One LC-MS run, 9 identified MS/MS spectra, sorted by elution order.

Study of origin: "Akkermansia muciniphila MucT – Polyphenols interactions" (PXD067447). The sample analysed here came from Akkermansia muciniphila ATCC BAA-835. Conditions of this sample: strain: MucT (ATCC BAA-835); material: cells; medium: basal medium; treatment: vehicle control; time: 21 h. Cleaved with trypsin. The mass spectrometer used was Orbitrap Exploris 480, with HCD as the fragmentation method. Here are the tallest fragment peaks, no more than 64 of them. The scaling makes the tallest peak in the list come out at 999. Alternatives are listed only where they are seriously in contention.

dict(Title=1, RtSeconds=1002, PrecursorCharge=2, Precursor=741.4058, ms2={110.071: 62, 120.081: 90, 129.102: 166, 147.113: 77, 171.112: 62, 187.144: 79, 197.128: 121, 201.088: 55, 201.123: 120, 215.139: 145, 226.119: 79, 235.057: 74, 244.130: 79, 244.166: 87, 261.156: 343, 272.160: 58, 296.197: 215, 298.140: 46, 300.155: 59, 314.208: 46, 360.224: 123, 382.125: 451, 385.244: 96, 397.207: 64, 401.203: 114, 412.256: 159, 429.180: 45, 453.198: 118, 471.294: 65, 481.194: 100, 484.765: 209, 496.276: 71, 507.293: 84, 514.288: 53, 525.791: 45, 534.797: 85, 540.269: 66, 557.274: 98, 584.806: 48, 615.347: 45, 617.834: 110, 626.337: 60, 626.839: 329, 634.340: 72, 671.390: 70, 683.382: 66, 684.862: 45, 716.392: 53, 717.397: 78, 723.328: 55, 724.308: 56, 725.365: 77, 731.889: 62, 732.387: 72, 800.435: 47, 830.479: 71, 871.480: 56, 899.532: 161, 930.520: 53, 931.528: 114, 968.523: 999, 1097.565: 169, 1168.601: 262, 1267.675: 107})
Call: ITVAEPAEMKPAPK (0.99)
Source protein: Cell divisionFtsK/SpoIIIE (Amuc_2076, B2UPB4) | Location: 273-286 | Taxon: Akkermansia muciniphila | Residues whose order the peaks leave open: M9-K10, P11-A12
Identified fragments: 968.523 -> y9, 1168.601 -> y11, 296.197 -> b3-H2O, 484.765 -> y9++, 1097.565 -> y10, 129.102 -> y1-H2O, 412.256 -> y4, 215.139 -> b2, 197.128 -> b2-H2O, 201.123 -> internal TV, 401.203 -> internal TVAE, 1267.675 -> y12, 557.274 -> internal PAEMK, 385.244 -> b4, 244.166 -> y2, 187.144 -> a2, 147.113 -> y1, 634.340 -> y12++, 496.276 -> b5-H2O, 671.390 -> y6, 397.207 -> internal VAEP, 171.112 -> internal VA, 300.155 -> internal VAE, 272.160 -> internal TVA, 871.480 -> y8, 201.088 -> internal AE, 514.288 -> b5, 584.806 -> y11++, 800.435 -> y7, 298.140 -> internal AEP, 314.208 -> b3, 429.180 -> internal PAEM, 684.862 -> y13++

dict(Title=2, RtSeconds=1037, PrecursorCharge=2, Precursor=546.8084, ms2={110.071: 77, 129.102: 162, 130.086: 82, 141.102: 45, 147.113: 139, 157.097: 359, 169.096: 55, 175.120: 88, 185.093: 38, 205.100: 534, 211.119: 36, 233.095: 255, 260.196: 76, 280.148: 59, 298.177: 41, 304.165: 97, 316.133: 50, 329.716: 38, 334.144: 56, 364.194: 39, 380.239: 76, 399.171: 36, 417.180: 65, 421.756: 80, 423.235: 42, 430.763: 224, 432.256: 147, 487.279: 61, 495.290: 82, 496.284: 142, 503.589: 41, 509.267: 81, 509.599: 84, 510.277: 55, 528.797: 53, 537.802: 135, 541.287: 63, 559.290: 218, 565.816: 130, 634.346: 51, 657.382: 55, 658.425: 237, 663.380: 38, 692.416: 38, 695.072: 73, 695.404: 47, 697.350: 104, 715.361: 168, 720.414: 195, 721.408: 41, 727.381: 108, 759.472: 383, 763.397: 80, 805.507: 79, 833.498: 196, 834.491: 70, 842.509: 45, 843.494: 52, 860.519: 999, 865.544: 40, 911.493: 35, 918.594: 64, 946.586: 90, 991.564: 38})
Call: TMTTLLKER (0.99)
Source protein: Sulfatase (Amuc_1755, B2UML7) | Location: 523-531 | Taxon: Akkermansia muciniphila | Residues whose order the peaks leave open: none
Identified fragments: 860.519 -> y7, 205.100 -> a2, 759.472 -> y6, 233.095 -> b2, 658.425 -> y5, 430.763 -> y7++, 432.256 -> y3, 496.284 -> y8++, 537.802 -> prec-H2O++, 304.165 -> y2, 175.120 -> y1, 421.756 -> y7-H2O++, 380.239 -> y6++, 417.180 -> b4-H2O, 487.279 -> y8-H2O++, 334.144 -> b3, 843.494 -> y7-NH3, 316.133 -> b3-H2O, 842.509 -> y7-H2O, 991.564 -> y8, 329.716 -> y5++
Another precursor seems to contribute: ARPGGAPILLK/2 at m/z 546.85, with 147.113 -> y1, 260.196 -> y2, 510.277 -> b6, 720.414 -> b8, 833.498 -> b9, 946.586 -> b10

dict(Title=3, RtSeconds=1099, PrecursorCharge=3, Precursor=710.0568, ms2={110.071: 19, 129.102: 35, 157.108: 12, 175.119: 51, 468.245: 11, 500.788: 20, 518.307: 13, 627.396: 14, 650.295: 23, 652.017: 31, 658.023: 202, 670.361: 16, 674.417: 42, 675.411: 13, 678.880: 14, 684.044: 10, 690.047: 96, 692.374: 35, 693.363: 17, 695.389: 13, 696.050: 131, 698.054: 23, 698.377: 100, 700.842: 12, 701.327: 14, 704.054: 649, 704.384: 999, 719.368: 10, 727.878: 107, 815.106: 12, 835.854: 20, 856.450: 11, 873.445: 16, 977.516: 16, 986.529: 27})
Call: FLREQGLRPQNDRVMLR (0.90)
Source protein: DUF7088 domain-containing protein (Amuc_0005, B2UL63) | Location: 314-330 | Taxon: Akkermansia muciniphila | Residues whose order the peaks leave open: F1-R3, E4-R8, P9-N11, V14-L16
Identified fragments: 704.384 -> prec-NH3+++, 704.054 -> prec-H2O+++, 727.878 -> b12++, 175.119 -> y1, 674.417 -> y5, 500.788 -> b8++, 977.516 -> b16++, 670.361 -> b11++, 518.307 -> y4, 157.108 -> y1-H2O, 856.450 -> y14++, 719.368 -> b12-NH3++

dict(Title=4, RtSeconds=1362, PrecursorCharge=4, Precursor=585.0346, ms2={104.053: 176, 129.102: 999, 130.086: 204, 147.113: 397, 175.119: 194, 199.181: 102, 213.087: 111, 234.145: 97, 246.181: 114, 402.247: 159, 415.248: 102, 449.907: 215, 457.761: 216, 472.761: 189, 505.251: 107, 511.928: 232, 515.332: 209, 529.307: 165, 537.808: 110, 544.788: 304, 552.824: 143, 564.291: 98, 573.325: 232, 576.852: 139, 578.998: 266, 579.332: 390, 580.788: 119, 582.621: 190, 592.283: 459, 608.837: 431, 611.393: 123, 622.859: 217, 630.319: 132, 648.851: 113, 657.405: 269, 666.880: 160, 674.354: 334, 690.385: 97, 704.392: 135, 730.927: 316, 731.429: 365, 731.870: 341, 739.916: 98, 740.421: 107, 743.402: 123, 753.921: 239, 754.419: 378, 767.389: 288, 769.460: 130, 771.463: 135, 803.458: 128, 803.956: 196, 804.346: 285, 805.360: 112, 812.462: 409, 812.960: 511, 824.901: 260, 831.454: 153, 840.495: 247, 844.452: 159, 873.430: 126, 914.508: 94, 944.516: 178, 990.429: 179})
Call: NRFSSPDADMKARVEEVTER (0.90)
Source protein: Ribonuclease R (rnr, B2UQL2) | Location: 141-160 | Taxon: Akkermansia muciniphila | Residues whose order the peaks leave open: N1-S4, A12-E19
Identified fragments: 592.283 -> b5, 608.837 -> y10++, 731.870 -> y12++, 674.354 -> y11++, 544.788 -> y9++, 767.389 -> y13++, 824.901 -> y14++, 511.928 -> y13+++, 449.907 -> y11+++, 175.119 -> y1, 582.621 -> y15+++, 990.429 -> b9, 104.053 -> imm. M, 873.430 -> y15++, 505.251 -> b4, 564.291 -> a5

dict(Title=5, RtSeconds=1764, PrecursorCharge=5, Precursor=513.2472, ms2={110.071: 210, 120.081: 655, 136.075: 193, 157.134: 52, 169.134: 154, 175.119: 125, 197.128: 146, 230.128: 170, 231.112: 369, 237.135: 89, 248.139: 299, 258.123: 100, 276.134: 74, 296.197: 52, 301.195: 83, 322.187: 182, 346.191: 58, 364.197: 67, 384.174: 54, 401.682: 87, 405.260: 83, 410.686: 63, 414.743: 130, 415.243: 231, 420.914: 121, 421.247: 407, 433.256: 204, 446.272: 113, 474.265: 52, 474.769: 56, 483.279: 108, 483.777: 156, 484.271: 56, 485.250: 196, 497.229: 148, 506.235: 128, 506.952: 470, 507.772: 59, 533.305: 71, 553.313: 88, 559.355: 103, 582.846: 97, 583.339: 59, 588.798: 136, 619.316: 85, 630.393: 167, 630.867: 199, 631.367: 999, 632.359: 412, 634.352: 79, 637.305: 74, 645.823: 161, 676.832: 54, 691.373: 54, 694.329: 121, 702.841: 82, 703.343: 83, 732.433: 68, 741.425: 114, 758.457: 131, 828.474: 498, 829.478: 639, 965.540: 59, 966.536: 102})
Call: EEGGRHTPFFNNYRPQFYFR (0.90)
Source protein: Elongation factor Tu (tuf, B2UQY9) | Location: 315-334 | Taxon: Akkermansia muciniphila | Residues whose order the peaks leave open: E1-T7, P8-F9, Y13-F17
Identified fragments: 120.081 -> imm. F, 110.071 -> imm. H, 485.250 -> y3, 136.075 -> imm. Y, 322.187 -> y2, 645.823 -> y9++, 497.229 -> b9-H2O++, 588.798 -> y8++, 506.235 -> b9++, 175.119 -> y1, 694.329 -> y10-NH3++, 703.343 -> y10++ M+1, 702.841 -> y10++, 637.305 -> y9-NH3++, 384.174 -> b7++

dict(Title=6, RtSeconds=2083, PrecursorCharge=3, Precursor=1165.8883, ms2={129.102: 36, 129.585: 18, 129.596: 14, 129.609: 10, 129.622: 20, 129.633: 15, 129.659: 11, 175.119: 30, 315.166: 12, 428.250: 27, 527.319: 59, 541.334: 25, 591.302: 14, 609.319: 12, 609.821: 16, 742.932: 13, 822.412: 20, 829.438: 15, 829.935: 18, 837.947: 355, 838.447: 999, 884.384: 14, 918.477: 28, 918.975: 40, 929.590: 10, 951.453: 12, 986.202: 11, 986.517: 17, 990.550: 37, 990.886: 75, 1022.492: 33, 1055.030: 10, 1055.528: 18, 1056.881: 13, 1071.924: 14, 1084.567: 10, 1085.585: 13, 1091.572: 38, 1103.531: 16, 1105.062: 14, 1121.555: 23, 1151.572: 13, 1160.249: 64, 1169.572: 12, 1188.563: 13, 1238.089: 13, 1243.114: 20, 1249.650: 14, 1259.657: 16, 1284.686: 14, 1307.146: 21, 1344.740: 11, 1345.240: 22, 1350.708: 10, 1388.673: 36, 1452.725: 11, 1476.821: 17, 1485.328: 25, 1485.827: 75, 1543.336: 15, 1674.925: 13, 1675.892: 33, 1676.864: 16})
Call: TSGMTDKYQFEVSADGKNWTKVAEGEFSNLR (0.90)
Source protein: alpha-L-fucosidase (Amuc_0392, B2UNB9) | Location: 632-662 | Taxon: Akkermansia muciniphila | Residues whose order the peaks leave open: T1-Y8, Q9-V12, S13-D15, G16-W19, G25-L30
Identified fragments: 918.975 -> y16++ M+1, 1022.492 -> y9, 175.119 -> y1, 918.477 -> y16++, 1121.555 -> y10, 822.412 -> y7, 1055.528 -> y19++ M+1, 884.384 -> b8, 1249.650 -> y11, 951.453 -> y8, 1055.030 -> y19++, 1350.708 -> y12

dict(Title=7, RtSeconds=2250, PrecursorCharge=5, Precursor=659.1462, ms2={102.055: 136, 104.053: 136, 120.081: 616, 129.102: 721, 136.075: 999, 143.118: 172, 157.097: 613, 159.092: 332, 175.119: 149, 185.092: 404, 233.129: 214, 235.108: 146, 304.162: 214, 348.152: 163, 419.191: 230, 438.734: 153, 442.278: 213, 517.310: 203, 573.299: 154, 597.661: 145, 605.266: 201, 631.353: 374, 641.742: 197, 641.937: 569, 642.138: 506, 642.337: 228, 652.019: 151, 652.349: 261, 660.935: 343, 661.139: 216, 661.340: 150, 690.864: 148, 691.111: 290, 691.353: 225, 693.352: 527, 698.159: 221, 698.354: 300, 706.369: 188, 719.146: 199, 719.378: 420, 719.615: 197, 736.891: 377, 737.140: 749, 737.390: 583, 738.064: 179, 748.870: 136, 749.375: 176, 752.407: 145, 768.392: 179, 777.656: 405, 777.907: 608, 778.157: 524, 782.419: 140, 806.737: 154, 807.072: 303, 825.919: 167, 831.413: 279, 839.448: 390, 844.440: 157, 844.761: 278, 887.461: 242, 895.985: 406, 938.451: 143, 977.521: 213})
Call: SPYAITKLDGEYYLNMFRAEGKINTAAVR (0.99)
Source protein: NAD-dependent epimerase/dehydratase (Amuc_0029, B2UL87) | Location: 138-166 | Taxon: Akkermansia muciniphila | Residues whose order the peaks leave open: S1-P2, I5-K7, M16-I23, T25-V28
Identified fragments: 136.075 -> imm. Y, 120.081 -> imm. F, 157.097 -> a2, 895.985 -> y16++, 185.092 -> b2, 839.448 -> y15++, 631.353 -> y6, 807.072 -> y21+++ M+1, 652.349 -> y17+++ M+1, 887.461 -> y16-NH3++, 419.191 -> b4, 977.521 -> y17++, 517.310 -> y5, 706.369 -> y18+++, 768.392 -> y20+++, 749.375 -> y19+++, 348.152 -> b3, 844.440 -> y22+++, 806.737 -> y21+++, 652.019 -> y17+++, 175.119 -> y1, 597.661 -> y16+++, 782.419 -> y14++, 102.055 -> imm. E, 104.053 -> imm. M

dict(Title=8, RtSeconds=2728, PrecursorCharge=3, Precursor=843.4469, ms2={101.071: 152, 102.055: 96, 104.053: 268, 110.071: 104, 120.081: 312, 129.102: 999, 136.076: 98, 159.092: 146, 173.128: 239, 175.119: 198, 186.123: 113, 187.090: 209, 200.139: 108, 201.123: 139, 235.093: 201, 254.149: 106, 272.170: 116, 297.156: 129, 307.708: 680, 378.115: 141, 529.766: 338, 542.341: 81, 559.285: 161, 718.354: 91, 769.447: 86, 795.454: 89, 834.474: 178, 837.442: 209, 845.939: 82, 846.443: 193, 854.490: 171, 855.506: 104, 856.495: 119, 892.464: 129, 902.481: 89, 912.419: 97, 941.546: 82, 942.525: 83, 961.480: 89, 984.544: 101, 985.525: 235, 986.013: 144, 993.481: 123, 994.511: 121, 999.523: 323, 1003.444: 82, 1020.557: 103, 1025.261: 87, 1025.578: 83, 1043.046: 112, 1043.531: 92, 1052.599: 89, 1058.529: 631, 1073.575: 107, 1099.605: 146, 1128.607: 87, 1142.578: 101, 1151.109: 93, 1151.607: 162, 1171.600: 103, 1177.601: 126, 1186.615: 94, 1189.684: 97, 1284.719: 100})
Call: SSRIDWEELEAELVAADIGIRR (0.90)
Source protein: Signal recognition particle-docking protein FtsY (Amuc_0425, B2UNF1) | Location: 15-36 | Taxon: Akkermansia muciniphila | Residues whose order the peaks leave open: S1-I4, L9-E12, L13-D17, I18-R21
Identified fragments: 307.708 -> y5++, 985.525 -> y17++, 837.442 -> prec-H2O+++, 175.119 -> y1, 854.490 -> y8-NH3, 559.285 -> b5, 159.092 -> imm. W, 892.464 -> y16++, 1177.601 -> b21++, 1043.046 -> y18++, 102.055 -> imm. E, 1003.444 -> b8, 542.341 -> y10++

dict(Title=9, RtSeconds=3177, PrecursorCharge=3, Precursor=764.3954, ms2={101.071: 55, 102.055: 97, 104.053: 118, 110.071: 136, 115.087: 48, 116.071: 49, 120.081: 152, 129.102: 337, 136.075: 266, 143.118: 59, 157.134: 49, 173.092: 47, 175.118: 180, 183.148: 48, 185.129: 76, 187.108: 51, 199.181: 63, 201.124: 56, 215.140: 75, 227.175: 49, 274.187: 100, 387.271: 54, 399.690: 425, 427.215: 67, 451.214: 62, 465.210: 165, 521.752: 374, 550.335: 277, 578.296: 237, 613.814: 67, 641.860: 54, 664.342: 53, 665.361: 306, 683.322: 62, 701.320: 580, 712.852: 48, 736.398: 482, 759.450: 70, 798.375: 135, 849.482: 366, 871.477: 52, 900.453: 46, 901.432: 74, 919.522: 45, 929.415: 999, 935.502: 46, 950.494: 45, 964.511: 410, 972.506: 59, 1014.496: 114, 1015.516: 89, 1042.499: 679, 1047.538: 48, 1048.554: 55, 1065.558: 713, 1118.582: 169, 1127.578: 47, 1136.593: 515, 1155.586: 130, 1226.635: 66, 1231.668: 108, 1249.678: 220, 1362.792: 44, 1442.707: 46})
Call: AREAASDPMLLATDLADYLVR (0.99)
Source protein: Argininosuccinate lyase (argH, B2UQD9) | Location: 356-376 | Taxon: Akkermansia muciniphila | Residues whose order the peaks leave open: A1-D7
Identified fragments: 929.415 -> b9, 1065.558 -> y9, 1042.499 -> b10, 701.320 -> b7, 1136.593 -> y10, 736.398 -> y6, 399.690 -> b8++, 964.511 -> y8, 521.752 -> b10++, 849.482 -> y7, 665.361 -> y5, 550.335 -> y4, 136.075 -> imm. Y, 578.296 -> b11++, 1249.678 -> y11, 175.118 -> y1, 1118.582 -> y10-H2O, 465.210 -> b9++, 798.375 -> b8, 1155.586 -> b11, 104.053 -> imm. M, 1231.668 -> y11-H2O, 274.187 -> y2, 102.055 -> imm. E, 185.129 -> internal LA, 613.814 -> b12++, 199.181 -> internal LL-CO, 387.271 -> y3, 664.342 -> b13++, 157.134 -> internal LA-CO, 227.175 -> internal LL, 1047.538 -> y9-H2O, 712.852 -> b14-H2O++, 173.092 -> internal AT